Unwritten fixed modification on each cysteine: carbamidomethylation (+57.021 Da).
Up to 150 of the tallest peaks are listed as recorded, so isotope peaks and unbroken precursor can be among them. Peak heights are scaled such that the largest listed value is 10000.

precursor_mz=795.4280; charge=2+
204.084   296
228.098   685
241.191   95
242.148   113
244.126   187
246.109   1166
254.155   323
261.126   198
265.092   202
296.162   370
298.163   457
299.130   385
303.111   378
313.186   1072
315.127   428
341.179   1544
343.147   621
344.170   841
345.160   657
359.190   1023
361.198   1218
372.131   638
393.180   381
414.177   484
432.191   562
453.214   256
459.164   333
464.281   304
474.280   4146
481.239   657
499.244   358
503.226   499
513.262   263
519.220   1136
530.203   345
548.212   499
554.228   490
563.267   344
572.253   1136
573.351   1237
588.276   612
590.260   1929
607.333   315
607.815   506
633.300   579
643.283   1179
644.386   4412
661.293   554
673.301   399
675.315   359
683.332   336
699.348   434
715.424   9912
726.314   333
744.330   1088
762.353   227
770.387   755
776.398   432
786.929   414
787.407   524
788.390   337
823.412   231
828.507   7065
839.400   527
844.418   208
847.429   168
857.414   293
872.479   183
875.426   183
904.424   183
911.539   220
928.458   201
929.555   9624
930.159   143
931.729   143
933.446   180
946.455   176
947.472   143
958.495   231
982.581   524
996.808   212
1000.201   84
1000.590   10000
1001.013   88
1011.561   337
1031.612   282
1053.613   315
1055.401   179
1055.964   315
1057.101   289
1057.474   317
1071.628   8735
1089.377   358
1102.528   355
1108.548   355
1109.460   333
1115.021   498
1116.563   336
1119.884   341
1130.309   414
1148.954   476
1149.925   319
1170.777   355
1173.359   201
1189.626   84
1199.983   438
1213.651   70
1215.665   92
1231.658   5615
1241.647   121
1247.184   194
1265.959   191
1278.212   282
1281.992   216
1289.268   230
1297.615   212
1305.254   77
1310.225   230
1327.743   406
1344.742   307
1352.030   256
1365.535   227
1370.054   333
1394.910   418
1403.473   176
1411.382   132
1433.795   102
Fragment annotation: 361.198 -> y2, 474.280 -> y3, 573.351 -> y4, 644.386 -> y5, 715.424 -> y6, 828.507 -> y7, 929.555 -> y8, 1000.590 -> y9, 1071.628 -> y10, 1231.658 -> y11, 1344.742 -> y12, 246.109 -> b3, 359.190 -> b4, 519.220 -> b5, 590.260 -> b6, 661.293 -> b7, 875.426 -> b9, 946.455 -> b10, 1116.563 -> b12, 344.170 -> y2-NH3, 911.539 -> y8-H2O, 982.581 -> y9-H2O, 1053.613 -> y10-H2O, 1213.651 -> y11-H2O, 607.333 -> y11-H2O^2, 607.815 -> y11-NH3^2, 228.098 -> b3-H2O, 341.179 -> b4-H2O, 572.253 -> b6-H2O, 643.283 -> b7-H2O, 744.330 -> b8-H2O, 857.414 -> b9-H2O, 928.458 -> b10-H2O, 633.300 -> a7, 847.429 -> a9, 242.148 -> internal AAV, 244.126 -> internal AAT, 303.111 -> internal CAA, 345.160 -> internal LCA, 432.191 -> internal ASLC
Suggested sequence: SASLCAATLAAVLWR (almost certain, 99%)
Modifications: only the fixed ones; Elemental formula: C70H116N20O20S; Precursor mass error: +1.2 ppm; Explained intensity: 74%; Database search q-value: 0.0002; From protein: Hexokinase-2 (Hk2, O08528); Residues the ladder does not order: S1-S3, W14-R15

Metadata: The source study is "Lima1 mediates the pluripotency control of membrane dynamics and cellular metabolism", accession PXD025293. This one is from Mus musculus. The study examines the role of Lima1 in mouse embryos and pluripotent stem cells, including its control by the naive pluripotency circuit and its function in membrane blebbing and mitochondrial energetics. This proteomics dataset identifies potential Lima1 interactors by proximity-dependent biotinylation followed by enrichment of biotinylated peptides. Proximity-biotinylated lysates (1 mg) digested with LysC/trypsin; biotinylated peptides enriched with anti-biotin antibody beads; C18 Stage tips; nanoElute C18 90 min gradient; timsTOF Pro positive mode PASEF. Experimental condition: treatment: proximity-dependent biotinylation of Lima1 interactors; extract: anti-biotin antibody enrichment of biotinylated peptides. The proteins had been digested by trypsin. MS used: timsTOF Pro. The peak lists were processed by MaxQuant, which moves fragments of known charge to their 1+ m/z.